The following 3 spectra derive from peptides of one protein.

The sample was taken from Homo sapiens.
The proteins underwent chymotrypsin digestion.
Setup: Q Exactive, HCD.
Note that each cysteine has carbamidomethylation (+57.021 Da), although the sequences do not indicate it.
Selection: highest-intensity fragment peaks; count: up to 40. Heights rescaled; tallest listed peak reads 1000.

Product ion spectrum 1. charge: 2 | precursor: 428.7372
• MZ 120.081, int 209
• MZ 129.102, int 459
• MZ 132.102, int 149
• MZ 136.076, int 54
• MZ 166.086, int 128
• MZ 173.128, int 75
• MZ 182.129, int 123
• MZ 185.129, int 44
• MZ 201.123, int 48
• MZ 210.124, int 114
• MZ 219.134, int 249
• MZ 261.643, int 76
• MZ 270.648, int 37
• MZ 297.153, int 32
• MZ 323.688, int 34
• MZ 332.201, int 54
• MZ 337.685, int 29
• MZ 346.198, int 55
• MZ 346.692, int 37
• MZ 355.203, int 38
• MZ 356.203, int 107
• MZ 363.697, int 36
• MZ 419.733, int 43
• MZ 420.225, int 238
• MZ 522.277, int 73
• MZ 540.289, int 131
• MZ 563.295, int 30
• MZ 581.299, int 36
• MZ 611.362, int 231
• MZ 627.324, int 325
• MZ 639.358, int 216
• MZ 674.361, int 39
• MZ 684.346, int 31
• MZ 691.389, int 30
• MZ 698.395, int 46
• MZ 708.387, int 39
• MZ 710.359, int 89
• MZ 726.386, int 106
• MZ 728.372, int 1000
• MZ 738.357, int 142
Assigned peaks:
- 166.086: y1 +F
- 540.289: y4 +RAF
- 270.648: y4++
- 627.324: y5 +S
- 728.372: y6 +T
- 691.389: b6
- 346.198: b6++
- 710.359: y6-H2O
- 674.361: b6-NH3
- 337.685: b6-NH3++
- 419.733: prec-H2O++
- 420.225: prec-NH3++
- 120.081: imm(F)
Call: KTSRAFF
Estimated confidence: 99%

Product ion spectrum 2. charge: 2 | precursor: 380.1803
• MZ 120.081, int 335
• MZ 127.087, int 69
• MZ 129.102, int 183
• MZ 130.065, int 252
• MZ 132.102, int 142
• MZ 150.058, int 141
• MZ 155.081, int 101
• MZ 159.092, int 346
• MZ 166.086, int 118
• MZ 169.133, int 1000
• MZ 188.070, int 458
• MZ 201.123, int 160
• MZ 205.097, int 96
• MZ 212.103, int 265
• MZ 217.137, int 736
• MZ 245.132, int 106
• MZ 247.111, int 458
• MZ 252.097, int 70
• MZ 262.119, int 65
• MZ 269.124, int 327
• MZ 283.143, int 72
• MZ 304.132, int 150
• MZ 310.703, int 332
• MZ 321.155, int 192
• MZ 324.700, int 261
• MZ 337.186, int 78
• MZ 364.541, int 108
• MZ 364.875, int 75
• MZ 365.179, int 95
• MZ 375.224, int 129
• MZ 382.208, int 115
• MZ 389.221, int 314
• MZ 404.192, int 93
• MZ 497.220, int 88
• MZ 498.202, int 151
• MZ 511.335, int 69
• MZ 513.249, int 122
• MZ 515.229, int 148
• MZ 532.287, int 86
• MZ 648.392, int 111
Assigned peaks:
- 150.058: y1 +M
- 247.111: y2 +P
- 304.132: y3 +G
- 515.229: y5 +PN
- 245.132: b2 +LM
- 513.249: b5 +PNG
- 498.202: y5-NH3
- 217.137: a2
- 269.124: int. PNG
Call: LMPNGPM
Estimated confidence: 98%

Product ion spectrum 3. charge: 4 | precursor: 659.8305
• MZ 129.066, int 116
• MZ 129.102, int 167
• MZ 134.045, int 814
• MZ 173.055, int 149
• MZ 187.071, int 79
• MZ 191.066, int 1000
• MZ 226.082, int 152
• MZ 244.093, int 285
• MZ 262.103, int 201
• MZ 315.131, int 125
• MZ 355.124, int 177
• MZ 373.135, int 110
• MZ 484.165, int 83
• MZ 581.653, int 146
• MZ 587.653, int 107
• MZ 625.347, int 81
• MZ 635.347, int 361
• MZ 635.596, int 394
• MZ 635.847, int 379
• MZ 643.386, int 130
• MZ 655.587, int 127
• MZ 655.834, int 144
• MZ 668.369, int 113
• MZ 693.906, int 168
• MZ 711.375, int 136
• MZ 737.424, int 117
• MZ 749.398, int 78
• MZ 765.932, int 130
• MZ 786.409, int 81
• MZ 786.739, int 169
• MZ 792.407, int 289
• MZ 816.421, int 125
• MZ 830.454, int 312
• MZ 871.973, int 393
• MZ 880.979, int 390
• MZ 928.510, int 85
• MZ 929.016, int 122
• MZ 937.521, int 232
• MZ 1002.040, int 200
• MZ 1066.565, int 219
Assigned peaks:
- 134.045: y1 +D
- 191.066: y2 +G
- 262.103: y3 +A
- 129.102: b2++ +KK
- 643.386: b12++
- 693.906: b13++ +T
- 737.424: b14++ +S
- 765.932: b15++ +G
- 830.454: b16++ +E
- 880.979: b17++ +T
- 587.653: b17+++
- 937.521: b18++ +L
- 625.347: b18+++
- 1002.040: b19++ +E
- 668.369: b19+++
- 1066.565: b20++ +E
- 711.375: b20+++
- 749.398: b21+++ +N
- 792.407: b22+++ +E
- 173.055: y2-H2O
- 244.093: y3-H2O
- 373.135: y4-H2O
- 871.973: b17-H2O++
- 928.510: b18-H2O++
- 129.066: int. AG
- 187.071: int. GE
- 315.131: int. AEN
- 929.016: b18-H2O++ M+1
Call: KKKKASKTAENATSGETLEENEAGD
Estimated confidence: 99%

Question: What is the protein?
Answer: Proliferation-associated protein 2G4 (PA2G4, Q9UQ80).

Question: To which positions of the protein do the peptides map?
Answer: KTSRAFF (260-266), LMPNGPM (325-331), KKKKASKTAENATSGETLEENEAGD (370-394).

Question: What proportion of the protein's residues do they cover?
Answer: 10% of the protein: 39 of 394 residues.